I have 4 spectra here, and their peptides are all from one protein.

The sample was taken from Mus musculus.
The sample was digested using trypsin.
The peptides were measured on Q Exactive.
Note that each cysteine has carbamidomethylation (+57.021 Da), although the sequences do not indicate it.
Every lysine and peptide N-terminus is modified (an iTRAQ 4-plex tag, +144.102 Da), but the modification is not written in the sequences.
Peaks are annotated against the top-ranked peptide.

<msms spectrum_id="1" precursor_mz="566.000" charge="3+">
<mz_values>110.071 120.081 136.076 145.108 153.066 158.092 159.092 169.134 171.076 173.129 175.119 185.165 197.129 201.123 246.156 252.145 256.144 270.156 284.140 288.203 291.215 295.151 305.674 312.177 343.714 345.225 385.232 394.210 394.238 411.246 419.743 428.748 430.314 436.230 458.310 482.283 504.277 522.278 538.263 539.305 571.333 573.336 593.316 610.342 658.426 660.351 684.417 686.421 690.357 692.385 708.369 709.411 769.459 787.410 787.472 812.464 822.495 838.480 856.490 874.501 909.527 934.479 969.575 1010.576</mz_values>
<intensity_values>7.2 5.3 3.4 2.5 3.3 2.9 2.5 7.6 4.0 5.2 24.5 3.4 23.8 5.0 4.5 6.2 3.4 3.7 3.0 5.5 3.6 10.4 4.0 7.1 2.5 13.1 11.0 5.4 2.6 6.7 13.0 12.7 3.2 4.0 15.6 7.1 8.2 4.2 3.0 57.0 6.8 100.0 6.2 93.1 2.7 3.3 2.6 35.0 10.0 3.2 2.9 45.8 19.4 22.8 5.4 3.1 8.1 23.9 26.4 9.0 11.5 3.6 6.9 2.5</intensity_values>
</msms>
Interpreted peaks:
- imm(H), 110.07
- intact tag, 145.11
- y1-NH3, 158.09
- internal SL-CO, 173.13
- y1, 175.12
- internal SL, 201.12
- b1, 246.16
- y5 2+, 270.16
- y2-NH3, 295.15
- y6 2+, 305.67
- y2, 312.18
- b2, 345.23
- y3, 411.25
- a3, 430.31
- b3, 458.31
- y4, 482.28
- y5-NH3, 522.28
- y5, 539.31
- b4, 573.34
- y6-NH3, 593.32
- y6, 610.34
- a5, 658.43
- b5, 686.42
- y7-NH3, 692.39
- y7, 709.41
- b6-H2O, 769.46
- b6, 787.47
- y8, 822.50
- b7-H2O, 856.49
- b7, 874.50
- y9, 909.53
- b8-H2O, 969.58
- y10, 1010.58
Peptide: TVIDITSLVAGAVHR
Probability: 99%

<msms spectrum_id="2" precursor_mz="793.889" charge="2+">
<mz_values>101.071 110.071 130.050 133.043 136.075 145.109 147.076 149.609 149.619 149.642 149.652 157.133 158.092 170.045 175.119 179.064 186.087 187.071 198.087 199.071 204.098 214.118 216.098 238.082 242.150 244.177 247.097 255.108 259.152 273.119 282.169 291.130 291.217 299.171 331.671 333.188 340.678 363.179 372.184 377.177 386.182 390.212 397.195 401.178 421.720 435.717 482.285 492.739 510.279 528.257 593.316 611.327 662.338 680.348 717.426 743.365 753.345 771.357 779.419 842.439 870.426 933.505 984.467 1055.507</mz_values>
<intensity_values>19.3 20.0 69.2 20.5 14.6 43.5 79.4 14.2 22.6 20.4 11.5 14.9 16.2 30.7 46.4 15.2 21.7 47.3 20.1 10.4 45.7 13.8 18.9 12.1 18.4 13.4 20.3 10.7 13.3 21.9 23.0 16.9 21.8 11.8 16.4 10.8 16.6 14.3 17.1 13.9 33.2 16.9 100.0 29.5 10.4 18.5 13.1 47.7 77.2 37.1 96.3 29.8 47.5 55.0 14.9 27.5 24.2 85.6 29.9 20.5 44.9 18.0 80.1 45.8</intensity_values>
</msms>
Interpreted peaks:
- imm(Q), 101.07
- imm(H), 110.07
- y1-NH3, 130.05
- imm(C(cam)), 133.04
- intact tag, 145.11
- y1, 147.08
- y2-H2O, 186.09
- y2-NH3, 187.07
- internal QS-H2O, 198.09
- y2, 204.10
- internal VN, 214.12
- internal QS, 216.10
- internal LQ, 242.15
- y3-H2O, 273.12
- b1, 282.17
- y3, 291.13
- internal NAL, 299.17
- b2, 397.20
- y4-H2O, 401.18
- b6 2+, 435.72
- a3, 482.29
- b7 2+, 492.74
- b3, 510.28
- b8 2+, 528.26
- b4-H2O, 593.32
- b4, 611.33
- a5, 743.37
- b5-H2O, 753.35
- b5, 771.36
- b6, 870.43
- b7, 984.47
- b8, 1055.51
Peptide: HDLTCVNALQSGQ
Probability: 99%

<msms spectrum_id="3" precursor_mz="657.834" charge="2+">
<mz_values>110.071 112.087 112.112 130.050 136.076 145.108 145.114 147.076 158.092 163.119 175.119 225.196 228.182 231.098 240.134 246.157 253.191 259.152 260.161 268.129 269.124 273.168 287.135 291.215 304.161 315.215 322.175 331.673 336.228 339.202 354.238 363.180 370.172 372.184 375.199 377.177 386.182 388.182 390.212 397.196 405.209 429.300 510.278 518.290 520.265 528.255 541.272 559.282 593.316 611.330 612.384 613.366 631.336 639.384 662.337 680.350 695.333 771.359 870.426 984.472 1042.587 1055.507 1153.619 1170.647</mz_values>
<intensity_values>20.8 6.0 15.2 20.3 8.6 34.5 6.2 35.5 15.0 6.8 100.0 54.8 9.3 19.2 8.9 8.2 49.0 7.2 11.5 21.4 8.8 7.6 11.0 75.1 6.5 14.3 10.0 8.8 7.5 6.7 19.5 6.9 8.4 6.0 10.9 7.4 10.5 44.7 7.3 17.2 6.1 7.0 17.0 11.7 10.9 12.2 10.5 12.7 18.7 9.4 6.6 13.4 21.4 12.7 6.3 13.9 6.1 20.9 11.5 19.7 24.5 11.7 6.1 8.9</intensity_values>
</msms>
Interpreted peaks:
- imm(H), 110.07
- y1-NH3, 130.05
- intact tag, 145.11
- y1, 147.08
- y2, 260.16
- b5-H2O 2+, 377.18
- b5 2+, 386.18
- b2, 397.20
- b3, 510.28
- b8 2+, 528.26
- b4-H2O, 593.32
- b4, 611.33
- b5, 771.36
- b6, 870.43
- b7, 984.47
- b8, 1055.51
Peptide: HDLTCVNALQ
Probability: 99%

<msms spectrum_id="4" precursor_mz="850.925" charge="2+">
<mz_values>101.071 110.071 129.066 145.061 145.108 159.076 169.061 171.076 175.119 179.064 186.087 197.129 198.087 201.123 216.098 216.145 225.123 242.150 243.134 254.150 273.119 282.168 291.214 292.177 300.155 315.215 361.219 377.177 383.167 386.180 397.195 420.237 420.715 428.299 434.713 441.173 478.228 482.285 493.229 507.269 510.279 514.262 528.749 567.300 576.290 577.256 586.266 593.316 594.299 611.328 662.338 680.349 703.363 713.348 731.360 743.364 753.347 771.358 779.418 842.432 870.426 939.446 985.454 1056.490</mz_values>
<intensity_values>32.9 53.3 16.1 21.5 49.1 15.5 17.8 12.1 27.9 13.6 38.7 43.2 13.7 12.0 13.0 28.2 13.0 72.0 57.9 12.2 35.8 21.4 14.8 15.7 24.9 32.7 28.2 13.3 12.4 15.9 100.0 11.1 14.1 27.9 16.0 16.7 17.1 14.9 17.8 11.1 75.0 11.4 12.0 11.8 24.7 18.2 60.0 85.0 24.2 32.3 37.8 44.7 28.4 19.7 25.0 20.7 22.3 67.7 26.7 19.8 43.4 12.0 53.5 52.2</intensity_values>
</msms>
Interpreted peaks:
- imm(Q), 101.07
- imm(H), 110.07
- internal SG, 145.06
- intact tag, 145.11
- internal GQ, 186.09
- internal QS-H2O, 198.09
- internal QS, 216.10
- y2-H2O, 242.15
- y2-NH3, 243.13
- internal QSG, 273.12
- b1, 282.17
- y3-NH3, 300.16
- b2, 397.20
- a3, 482.29
- b7 2+, 493.23
- b3, 510.28
- y5-H2O, 514.26
- b8 2+, 528.75
- b9-H2O 2+, 576.29
- b4-H2O, 593.32
- b4, 611.33
- a5, 743.36
- b5-H2O, 753.35
- b5, 771.36
- a6, 842.43
- b6, 870.43
- b7, 985.45
- b8, 1056.49
Peptide: HDLTCVN[Deamidated]ALQSGQI
Probability: 99%

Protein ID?
Epididymal-specific lipocalin-5 (Lcn5, A2AJB7).

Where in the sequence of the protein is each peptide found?
TVIDITSLVAGAVHR (127-141), HDLTCVNALQ (179-188), HDLTCVNALQSGQ (179-191), HDLTCVNALQSGQI (179-192).

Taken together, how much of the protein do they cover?
29 of 192 residues (15%).